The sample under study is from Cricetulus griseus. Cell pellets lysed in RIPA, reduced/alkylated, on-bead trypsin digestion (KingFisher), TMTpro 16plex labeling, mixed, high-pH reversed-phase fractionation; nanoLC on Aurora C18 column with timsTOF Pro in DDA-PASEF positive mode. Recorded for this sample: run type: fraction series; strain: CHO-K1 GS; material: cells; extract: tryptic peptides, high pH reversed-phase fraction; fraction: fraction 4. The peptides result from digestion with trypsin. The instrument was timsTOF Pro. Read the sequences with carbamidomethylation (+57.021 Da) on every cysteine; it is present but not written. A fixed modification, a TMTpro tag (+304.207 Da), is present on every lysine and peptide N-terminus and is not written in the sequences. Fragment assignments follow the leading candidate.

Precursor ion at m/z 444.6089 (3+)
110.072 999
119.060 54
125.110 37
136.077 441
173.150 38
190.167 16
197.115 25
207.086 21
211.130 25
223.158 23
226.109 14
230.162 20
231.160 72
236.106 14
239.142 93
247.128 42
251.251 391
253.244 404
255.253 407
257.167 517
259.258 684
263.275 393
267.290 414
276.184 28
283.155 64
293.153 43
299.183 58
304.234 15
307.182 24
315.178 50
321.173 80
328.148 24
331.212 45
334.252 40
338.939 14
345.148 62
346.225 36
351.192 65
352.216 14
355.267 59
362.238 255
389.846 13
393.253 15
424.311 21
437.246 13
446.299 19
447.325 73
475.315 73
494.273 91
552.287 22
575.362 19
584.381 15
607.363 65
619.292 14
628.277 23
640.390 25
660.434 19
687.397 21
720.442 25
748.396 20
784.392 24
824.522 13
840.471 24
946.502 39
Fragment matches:
- y3 +GVR, 331.212
- y4 +Y, 494.273
- y5 +L, 607.363
- y6 +L, 720.442
- b1 +G, 362.238
- b2 +I, 475.315
- y6-17^2+, 352.216
- y7-17, 840.471
- a2, 447.325
- a3, 584.381
- imm(H), 110.072
- imm(Y), 136.077
Likeliest peptide: GIHLLYGVR
Match probability: 0.98
Close rivals: none in contention
Modifications: only the fixed ones | Chemical formula: C56[13C]7H103N15[15N]2O14 | Matched intensity: 31% | Bond coverage: 6 of 8 | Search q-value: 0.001 | Species: Cricetulus griseus | Observed mass: 1330.805 Da | Order not fixed by the main ion series: G7-R9